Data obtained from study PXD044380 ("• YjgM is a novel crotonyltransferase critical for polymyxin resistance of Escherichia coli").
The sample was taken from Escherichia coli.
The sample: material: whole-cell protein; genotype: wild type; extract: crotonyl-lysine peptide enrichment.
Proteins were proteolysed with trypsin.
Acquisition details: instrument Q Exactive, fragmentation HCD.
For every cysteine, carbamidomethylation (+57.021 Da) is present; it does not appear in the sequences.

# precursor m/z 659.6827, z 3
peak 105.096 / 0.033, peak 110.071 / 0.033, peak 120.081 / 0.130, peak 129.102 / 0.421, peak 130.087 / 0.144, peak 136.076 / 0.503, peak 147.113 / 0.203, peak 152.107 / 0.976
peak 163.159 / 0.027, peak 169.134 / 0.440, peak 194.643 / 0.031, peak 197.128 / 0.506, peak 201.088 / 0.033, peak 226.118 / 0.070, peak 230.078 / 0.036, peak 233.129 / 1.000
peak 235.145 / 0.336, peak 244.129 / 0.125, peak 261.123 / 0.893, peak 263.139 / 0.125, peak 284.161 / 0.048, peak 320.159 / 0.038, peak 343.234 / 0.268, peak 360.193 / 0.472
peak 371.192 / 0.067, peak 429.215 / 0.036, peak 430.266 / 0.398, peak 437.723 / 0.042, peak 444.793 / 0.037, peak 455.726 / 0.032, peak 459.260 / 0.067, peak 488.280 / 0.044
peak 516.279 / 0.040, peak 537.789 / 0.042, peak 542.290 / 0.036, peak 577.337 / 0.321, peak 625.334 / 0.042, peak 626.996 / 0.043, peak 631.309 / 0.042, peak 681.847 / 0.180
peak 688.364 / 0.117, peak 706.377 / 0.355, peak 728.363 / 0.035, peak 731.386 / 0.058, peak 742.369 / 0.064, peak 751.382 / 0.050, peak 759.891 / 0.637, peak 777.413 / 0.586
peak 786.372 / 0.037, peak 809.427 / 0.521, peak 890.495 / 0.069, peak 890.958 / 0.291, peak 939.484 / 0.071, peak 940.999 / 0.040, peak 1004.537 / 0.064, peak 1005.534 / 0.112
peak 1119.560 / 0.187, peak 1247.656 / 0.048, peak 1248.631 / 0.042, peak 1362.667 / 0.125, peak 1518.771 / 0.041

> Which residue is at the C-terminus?
K = lysine.

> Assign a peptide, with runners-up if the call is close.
{"VPYVGVDKDNLAEFSK[Crotonyl]K": "firm"}

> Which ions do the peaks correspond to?
147.113 -> y1, 343.234 -> y2, 430.266 -> y3, 577.337 -> y4, 706.377 -> y5, 777.413 -> y6, 890.495 -> y7, 1004.537 -> y8, 1119.560 -> y9, 1247.656 -> y10, 681.847 -> y11 2+, 731.386 -> y12 2+, 1518.771 -> y13, 759.891 -> y13 2+, 809.427 -> y14 2+, 890.958 -> y15 2+, 939.484 -> y16 2+, 197.128 -> b2, 360.193 -> b3, 459.260 -> b4, 516.279 -> b5, 129.102 -> y1-H2O, 130.087 -> y1-NH3, 688.364 -> y5-H2O, 751.382 -> y13-NH3 2+, 169.134 -> a2, 201.088 -> internal AE, 230.078 -> internal DN, 233.129 -> internal PY-CO, 235.145 -> internal YV-CO, 244.129 -> internal DK, 261.123 -> internal PY, 263.139 -> internal YV, 284.161 -> internal SK[Crotonyl], 320.159 -> internal YVG, 371.192 -> internal VGVD, 631.309 -> internal PYVGVD, 120.081 -> immonium F, 136.076 -> immonium Y

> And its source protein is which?
D-galactose/methyl-galactoside binding periplasmic protein MglB (mglB, P0AEE5), residues 316 to 332.

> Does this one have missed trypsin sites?
Yes, 1: after K8.

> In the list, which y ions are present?
y1, y2, y3, y4, y5, y6, y7, y8, y9, y10, y11, y12, y13, y14, y15 and y16.

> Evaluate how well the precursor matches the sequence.
The calculated value is m/z 659.6824, and the resulting error is +0.4 ppm.